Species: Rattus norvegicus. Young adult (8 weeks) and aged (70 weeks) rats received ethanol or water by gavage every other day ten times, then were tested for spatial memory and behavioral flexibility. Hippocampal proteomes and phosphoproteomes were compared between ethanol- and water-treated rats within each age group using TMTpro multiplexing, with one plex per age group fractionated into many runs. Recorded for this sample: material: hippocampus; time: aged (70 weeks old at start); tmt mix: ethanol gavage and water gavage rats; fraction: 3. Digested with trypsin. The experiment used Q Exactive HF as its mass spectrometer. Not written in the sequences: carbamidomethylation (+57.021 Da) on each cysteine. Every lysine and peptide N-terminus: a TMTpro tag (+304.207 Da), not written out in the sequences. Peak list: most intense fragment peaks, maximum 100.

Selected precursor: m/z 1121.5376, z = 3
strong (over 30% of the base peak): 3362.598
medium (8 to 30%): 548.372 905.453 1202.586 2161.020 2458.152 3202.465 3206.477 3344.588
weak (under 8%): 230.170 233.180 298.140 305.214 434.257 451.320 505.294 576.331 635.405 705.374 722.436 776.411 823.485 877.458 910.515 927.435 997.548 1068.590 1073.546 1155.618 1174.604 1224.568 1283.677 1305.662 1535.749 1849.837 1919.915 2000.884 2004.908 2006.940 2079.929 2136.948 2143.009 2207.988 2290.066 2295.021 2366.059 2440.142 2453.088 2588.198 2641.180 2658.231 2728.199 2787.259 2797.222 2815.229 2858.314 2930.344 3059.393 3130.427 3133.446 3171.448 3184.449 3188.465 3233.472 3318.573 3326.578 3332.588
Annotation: {"298.140": "AEP internal", "305.214": "cleaved tag", "434.257": "b1", "451.320": "y1", "505.294": "b2", "548.372": "y2", "576.331": "b3", "635.405": "y3", "705.374": "b4", "722.436": "y4", "776.411": "b5", "823.485": "y5", "877.458": "a6", "905.453": "b6", "910.515": "y6", "997.548": "y7", "1068.590": "y8", "1073.546": "b8", "1155.618": "y9", "1202.586": "b9", "1283.677": "y11", "1849.837": "b16", "1919.915": "y17", "2006.940": "y18", "2079.929": "b18", "2136.948": "b19", "2143.009": "y20-H2O", "2161.020": "y20", "2207.988": "b20", "2290.066": "y21", "2295.021": "b21", "2366.059": "b22", "2440.142": "y23-H2O", "2453.088": "b23", "2458.152": "y23", "2641.180": "b25", "2658.231": "y25", "2728.199": "b26", "2787.259": "y26", "2797.222": "b27-H2O", "2815.229": "b27", "2858.314": "y27", "3362.598": "parent"}
Potential peptides:
* EAAEAEPAEPGSPSAETEGASASSTSSPK, carrying a sodium ion in place of a proton (+21.982 Da) at an undetermined site: good
Protein match: Myristoylated alanine-rich C-kinase substrate (Marcks, P30009)
Protein positions: 102-130
Neutral mass: 3361.591 Da